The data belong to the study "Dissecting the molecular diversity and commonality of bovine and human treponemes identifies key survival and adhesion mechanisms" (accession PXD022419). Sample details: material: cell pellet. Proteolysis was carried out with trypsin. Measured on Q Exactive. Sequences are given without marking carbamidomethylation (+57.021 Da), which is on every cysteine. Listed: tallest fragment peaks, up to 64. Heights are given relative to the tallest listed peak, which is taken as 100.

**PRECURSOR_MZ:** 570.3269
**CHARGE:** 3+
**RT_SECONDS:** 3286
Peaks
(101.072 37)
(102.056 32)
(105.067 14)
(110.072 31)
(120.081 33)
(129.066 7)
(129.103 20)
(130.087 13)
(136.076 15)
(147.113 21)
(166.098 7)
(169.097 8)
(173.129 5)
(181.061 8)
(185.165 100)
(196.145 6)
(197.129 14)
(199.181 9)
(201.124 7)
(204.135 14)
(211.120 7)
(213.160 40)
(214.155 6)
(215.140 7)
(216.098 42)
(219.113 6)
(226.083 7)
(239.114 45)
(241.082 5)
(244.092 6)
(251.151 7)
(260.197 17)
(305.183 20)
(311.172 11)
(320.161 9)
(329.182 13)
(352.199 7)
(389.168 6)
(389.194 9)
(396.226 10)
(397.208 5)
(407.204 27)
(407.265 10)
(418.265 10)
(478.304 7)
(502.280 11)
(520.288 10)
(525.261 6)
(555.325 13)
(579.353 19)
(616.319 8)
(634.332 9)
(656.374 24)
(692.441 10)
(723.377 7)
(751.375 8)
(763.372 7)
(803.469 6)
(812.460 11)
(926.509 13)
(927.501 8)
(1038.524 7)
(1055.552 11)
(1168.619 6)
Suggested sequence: VILSQLENGVTHLTGK
Probability correct: 99%
Also possible: none found
Chemical formula: C75H129N21O24 | Precursor mass error: +4.1 ppm | Matched intensity: 49% | Source protein: Nucleotidyl transferase domain-containing protein (HMPREF9195_01966, A0AA87TEI5) | Location: 196-211 | Precursor neutral mass: 1707.959 Da | Residues the ladder does not order: V1-I2, L3-L6, G9-V10
Fragment annotation: {"101.072": "immonium Q", "102.056": "immonium E", "110.072": "immonium H", "129.103": "y1-18", "130.087": "y1-17", "147.113": "y1", "185.165": "a2", "201.124": "y4-17(2+)", "204.135": "y2", "213.160": "b2", "305.183": "y3", "311.172": "int LSQ-18", "329.182": "int LSQ", "352.199": "int THL", "418.265": "y4", "555.325": "y5", "656.374": "y6", "812.460": "y8", "926.509": "y9", "1038.524": "y10-17", "1055.552": "y10"}
Apparently also in the isolation window: HTPALNEEQITAFLK, charge 3, m/z 571.31; its peaks: b2 239.114, y2 260.197, b4 407.204, y3 407.265, y4 478.304, b5 520.288, y5 579.353, b6 634.332, b7 763.372